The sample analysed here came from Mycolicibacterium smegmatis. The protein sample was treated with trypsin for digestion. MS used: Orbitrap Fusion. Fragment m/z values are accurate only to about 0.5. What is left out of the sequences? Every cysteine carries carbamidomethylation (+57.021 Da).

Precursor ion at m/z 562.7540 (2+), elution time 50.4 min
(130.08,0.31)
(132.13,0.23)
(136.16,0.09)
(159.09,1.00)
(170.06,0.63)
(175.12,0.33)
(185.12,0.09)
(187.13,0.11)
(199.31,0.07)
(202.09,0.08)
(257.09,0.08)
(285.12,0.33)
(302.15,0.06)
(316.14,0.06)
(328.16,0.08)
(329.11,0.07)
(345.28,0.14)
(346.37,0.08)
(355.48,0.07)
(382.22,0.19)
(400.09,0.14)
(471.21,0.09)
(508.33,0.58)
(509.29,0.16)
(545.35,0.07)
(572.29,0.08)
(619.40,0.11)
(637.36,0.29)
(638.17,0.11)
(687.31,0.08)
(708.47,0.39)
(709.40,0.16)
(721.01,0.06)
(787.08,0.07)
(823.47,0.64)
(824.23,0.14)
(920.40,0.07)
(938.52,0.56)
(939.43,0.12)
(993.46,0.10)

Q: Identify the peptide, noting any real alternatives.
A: WDDAEYGLR, probability 99%

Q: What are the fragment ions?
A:
  175.12 y1
  345.28 y3
  508.33 y4
  637.36 y5
  708.47 y6
  823.47 y7
  938.52 y8
  302.15 b2
  328.16 y3-NH3
  619.40 y5-H2O
  920.40 y8-H2O
  471.21 b4-NH3
  136.16 imm Y
  509.29 y4+i
  638.17 y5+i
  709.40 y6+i
  939.43 y8+i

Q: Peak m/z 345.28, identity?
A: For m/z 345.28, the assignment is y3: the last 3 residues (GLR), charge 1+.

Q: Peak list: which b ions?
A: b2.